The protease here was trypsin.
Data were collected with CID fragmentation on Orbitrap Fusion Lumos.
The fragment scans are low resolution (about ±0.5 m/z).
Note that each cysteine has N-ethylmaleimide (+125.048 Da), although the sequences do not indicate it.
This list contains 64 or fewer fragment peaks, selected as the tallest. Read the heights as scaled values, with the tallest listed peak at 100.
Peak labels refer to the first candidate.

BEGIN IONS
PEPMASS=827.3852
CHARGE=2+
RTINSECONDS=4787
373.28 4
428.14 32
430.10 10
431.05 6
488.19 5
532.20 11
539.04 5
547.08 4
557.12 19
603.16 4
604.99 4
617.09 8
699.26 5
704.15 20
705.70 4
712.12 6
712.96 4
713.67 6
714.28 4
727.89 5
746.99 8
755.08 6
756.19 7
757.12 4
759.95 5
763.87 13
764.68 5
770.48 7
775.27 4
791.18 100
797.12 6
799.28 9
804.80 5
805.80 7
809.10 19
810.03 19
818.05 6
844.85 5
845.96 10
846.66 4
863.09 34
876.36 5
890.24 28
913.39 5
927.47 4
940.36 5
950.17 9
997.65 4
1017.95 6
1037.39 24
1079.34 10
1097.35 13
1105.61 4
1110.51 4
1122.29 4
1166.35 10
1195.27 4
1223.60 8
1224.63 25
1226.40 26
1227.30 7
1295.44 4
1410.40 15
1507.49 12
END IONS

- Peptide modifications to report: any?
  No.

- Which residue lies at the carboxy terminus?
  Lysine, written K.

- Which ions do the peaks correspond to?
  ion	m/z
y(4)	428.14
y(5)-H2O	539.04
y(5)	557.12
b(5)	617.09
y(6)	704.15
y(12)^2	705.70
b(6)-NH3	746.99
b(6)	763.87
b(6) 13C	764.68
y(7)	791.18
b(7)-NH3	845.96
b(7)	863.09
y(8)	890.24
b(8)	950.17
y(9)	1037.39
b(9)-H2O	1079.34
b(9)	1097.35
y(10)	1166.35
b(10)	1226.40
b(10) 13C	1227.30
y(12)	1410.40
b(13)	1507.49

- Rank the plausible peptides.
  NEDEEFVSFEPALK [firm]

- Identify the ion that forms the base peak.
  The ion y(7) gives the peak at m/z 791.18; it corresponds to the last 7 residues (SFEPALK), charge 1+.

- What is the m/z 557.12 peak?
  m/z 557.12 is labelled y(5), which refers to the last 5 residues (EPALK), charge 1+.

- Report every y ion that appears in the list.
  y4, y5, y6, y7, y8, y9, y10 and y12.

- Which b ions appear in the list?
  b5, b6, b7, b8, b9, b10 and b13.